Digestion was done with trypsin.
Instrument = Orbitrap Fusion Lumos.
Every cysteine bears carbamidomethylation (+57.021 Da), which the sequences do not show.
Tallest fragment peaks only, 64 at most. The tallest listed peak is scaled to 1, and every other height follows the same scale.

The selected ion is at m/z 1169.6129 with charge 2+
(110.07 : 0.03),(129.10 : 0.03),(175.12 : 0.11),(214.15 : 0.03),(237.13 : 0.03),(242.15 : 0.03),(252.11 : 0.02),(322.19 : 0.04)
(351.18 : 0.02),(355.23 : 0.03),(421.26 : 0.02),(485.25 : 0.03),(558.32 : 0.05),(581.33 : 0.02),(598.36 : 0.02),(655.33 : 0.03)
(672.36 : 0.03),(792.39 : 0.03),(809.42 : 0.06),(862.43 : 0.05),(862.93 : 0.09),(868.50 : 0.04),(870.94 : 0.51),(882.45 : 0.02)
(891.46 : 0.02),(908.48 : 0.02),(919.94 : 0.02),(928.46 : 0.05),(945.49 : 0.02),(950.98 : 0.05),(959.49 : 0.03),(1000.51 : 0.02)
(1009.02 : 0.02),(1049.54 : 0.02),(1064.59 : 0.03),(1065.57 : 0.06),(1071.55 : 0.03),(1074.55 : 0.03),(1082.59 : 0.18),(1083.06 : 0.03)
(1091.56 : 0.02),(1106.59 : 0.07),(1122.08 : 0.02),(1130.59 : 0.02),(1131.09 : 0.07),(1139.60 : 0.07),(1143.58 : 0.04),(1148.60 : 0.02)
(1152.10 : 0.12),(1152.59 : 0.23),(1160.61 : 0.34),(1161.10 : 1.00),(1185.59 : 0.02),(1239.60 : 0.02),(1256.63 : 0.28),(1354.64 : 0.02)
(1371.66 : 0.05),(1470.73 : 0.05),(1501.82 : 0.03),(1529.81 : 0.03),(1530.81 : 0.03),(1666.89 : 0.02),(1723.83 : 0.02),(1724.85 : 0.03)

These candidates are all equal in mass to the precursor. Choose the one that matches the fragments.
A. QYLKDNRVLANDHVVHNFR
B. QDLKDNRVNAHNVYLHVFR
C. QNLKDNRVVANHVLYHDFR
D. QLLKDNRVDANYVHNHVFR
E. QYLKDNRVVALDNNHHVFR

The answer is D. Match counts for b and y ions: 6 for A, 6 for B, 3 for C, 22 for D and 8 for E.

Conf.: very strong
Labelled peaks: 110.07 [Imm-H]; 175.12 [y1+]; 214.15 [a2+]; 237.13 [internal VH]; 242.15 [b2+]; 252.11 [internal HN]; 322.19 [y2+]; 351.18 [internal VHN]; 355.23 [b3+]; 421.26 [y3+]; 485.25 [internal DNRV]; 558.32 [y4+]; 581.33 [b5-NH3+]; 598.36 [b5+]; 655.33 [y5-NH3+]; 672.36 [y5+]; 792.39 [y6-NH3+]; 809.42 [y6+]; 862.43 [y14-NH3++]; 862.93 [y14-NH3++ iso1]; 868.50 [b7+]; 870.94 [y14++]; 882.45 [b15-NH3++]; 891.46 [y7-NH3+]; 908.48 [y7+]; 919.94 [y15-NH3++]; 928.46 [y15++]; 950.98 [b16-NH3++]; 959.49 [b16++]; 1000.51 [b17-NH3++]; 1009.02 [b17++]; 1064.59 [b9-H2O+]; 1065.57 [b9-NH3+]; 1071.55 [y8+]; 1082.59 [b9+]; 1160.61 [precursor-H2O++]; 1161.10 [precursor-NH3++]; 1185.59 [y9+]; 1239.60 [y10-NH3+]; 1256.63 [y10+]; 1354.64 [y11-NH3+]; 1371.66 [y11+]; 1470.73 [y12+]; 1501.82 [a13+]; 1529.81 [b13+]; 1530.81 [b13+ iso1]; 1723.83 [y14-NH3+]; 1724.85 [y14-NH3+ iso1]